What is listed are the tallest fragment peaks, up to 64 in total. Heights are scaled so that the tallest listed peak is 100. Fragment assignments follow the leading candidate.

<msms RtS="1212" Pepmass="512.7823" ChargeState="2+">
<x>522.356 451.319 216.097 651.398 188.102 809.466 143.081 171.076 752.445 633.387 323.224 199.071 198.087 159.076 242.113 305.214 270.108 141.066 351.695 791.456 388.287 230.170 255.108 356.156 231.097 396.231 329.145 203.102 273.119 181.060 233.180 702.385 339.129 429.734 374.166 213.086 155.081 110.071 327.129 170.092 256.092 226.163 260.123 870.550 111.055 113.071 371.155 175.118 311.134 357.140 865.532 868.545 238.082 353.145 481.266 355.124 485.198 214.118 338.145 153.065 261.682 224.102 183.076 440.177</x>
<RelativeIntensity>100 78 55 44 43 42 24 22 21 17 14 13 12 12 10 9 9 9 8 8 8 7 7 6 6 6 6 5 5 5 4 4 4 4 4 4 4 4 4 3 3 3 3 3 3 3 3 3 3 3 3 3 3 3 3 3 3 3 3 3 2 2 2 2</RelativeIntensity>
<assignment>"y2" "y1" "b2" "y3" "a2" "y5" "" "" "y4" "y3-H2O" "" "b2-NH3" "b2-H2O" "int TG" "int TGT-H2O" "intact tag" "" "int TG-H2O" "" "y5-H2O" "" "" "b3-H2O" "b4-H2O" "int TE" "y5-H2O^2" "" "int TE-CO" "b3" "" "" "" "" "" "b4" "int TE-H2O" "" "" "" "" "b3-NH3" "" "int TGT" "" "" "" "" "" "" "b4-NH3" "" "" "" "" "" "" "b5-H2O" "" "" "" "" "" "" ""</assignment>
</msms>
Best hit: NTGTEAK[TMTpro], almost certain
Mods: a TMTpro tag on K7
Precursor error: -2.0 ppm
Cleavages seen: 5 of 6
Precursor neutral mass: 1023.550 Da
Residues whose order the peaks leave open: N1-T2

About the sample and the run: Material from Homo sapiens was analysed. The proteins had been digested by trypsin. For these measurements the instrument was Orbitrap Exploris 480 and fragmentation was done by HCD.